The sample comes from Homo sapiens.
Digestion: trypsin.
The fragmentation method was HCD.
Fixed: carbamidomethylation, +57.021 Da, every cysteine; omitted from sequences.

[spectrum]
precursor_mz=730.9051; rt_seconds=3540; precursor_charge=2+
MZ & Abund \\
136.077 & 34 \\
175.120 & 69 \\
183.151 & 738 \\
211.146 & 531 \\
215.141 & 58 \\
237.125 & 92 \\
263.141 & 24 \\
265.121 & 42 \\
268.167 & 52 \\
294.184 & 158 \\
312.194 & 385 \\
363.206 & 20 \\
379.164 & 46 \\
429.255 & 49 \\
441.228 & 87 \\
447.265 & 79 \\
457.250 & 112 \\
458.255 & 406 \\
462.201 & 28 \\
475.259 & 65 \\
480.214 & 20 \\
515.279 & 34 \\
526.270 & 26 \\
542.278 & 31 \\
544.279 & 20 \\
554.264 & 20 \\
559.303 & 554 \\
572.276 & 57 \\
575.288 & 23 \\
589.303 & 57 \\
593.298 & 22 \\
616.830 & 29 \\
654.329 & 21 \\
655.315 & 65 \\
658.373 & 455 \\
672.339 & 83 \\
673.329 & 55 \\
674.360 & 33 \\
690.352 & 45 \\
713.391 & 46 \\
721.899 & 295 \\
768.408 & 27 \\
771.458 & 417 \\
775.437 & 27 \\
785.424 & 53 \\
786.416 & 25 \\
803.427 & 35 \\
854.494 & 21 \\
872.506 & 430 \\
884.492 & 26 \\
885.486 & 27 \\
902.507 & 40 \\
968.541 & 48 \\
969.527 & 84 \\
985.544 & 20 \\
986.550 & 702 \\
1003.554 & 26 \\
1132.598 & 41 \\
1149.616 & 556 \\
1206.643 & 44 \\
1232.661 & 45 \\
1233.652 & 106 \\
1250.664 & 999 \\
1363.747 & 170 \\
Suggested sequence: PLTYNTLVTPWR
Confidence in the match: firm, 99%
Elemental formula: C69H105N17O18
Monoisotopic mass: 1459.7823 Da
Precursor mass error: +9.1 ppm
Cleavages seen: 10 of 11
Fragment annotation: 1250.664 = y10, 183.151 = a2, 986.550 = y8, 1149.616 = y9, 559.303 = y4, 211.146 = b2, 658.373 = y5, 872.506 = y7, 771.458 = y6, 458.255 = y3, 312.194 = b3, 721.899 = precursor-H2O²⁺, 1363.747 = y11, 294.184 = b3-H2O, 457.250 = b4-H2O, 237.125 = internal-TY-CO, 441.228 = y3-NH3, 969.527 = y8-NH3, 672.339 = b6-H2O, 447.265 = a4, 175.120 = y1, 475.259 = b4, 215.141 = internal-LT, 589.303 = b5, 572.276 = b5-NH3, 673.329 = b6-NH3, 785.424 = b7-H2O, 968.541 = y8-H2O, 379.164 = internal-TYN, 690.352 = b6, 1232.661 = y10-H2O, 265.121 = internal-TY, 1132.598 = y9-NH3, 902.507 = b8, 136.077 = imm. Y, 542.278 = y4-NH3, 616.830 = y10-H2O²⁺, 885.486 = b8-NH3, 1003.554 = b9, 884.492 = b8-H2O, 786.416 = b7-NH3, 854.494 = y7-H2O, 985.544 = b9-H2O, 480.214 = internal-TYNT